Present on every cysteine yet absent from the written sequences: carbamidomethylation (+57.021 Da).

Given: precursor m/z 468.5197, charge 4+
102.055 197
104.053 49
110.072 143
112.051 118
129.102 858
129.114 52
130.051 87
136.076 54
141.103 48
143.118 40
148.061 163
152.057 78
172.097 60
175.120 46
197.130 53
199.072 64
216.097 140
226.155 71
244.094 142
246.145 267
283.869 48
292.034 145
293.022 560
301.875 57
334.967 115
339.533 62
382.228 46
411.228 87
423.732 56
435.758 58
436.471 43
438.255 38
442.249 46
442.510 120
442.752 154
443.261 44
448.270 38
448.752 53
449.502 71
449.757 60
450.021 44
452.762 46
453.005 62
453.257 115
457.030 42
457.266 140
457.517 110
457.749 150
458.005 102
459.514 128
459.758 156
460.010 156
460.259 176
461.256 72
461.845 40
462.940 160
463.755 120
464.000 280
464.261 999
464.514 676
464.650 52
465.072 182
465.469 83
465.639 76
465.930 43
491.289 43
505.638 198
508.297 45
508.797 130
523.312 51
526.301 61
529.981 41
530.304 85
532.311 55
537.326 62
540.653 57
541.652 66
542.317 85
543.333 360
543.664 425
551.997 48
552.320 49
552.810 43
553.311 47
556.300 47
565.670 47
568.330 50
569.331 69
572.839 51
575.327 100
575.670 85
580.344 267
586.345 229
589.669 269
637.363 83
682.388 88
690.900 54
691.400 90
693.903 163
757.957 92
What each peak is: 102.055 immonium E | 130.051 y1-H2O | 148.061 y1 | 216.097 a2 | 244.094 b2 | 246.145 y4^2 | 339.533 y9^3 | 382.228 y10^3 | 460.259 y8^2 | 462.940 y12^3 | 464.261 parent-NH3^4 | 464.514 parent-NH3^4 13C | 491.289 y4 | 505.638 y13^3 | 508.797 y9^2 | 526.301 internal PKGKD | 532.311 b9-NH3^2 | 543.333 y14^3 | 543.664 y14^3 13C | 569.331 b10^2 | 572.839 y10^2 | 580.344 b5-H2O | 586.345 y15^3 | 637.363 y11^2 | 682.388 b12-NH3^2 | 690.900 b12^2 | 691.400 b12^2 13C | 693.903 y12^2 | 757.957 y13^2
Top candidate: NEIKLEKPKGKDSKKE
How sure: almost certain
Elemental formula: C81H143N23O27 | Mass error: -1.4 ppm | Share of listed intensity explained: 44% | Protein: Nucleolin (NCL, P19338) | Taxon: Homo sapiens | Order taken from the database: K9-G10, K11-D12, S13-K15

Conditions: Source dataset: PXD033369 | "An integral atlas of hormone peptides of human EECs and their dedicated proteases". In terms of species, the sample is from Homo sapiens. Conditions of this sample: genotype: CPE knockout. Peptides analyzed as is, no protease digest. Acquired on Orbitrap Exploris 480.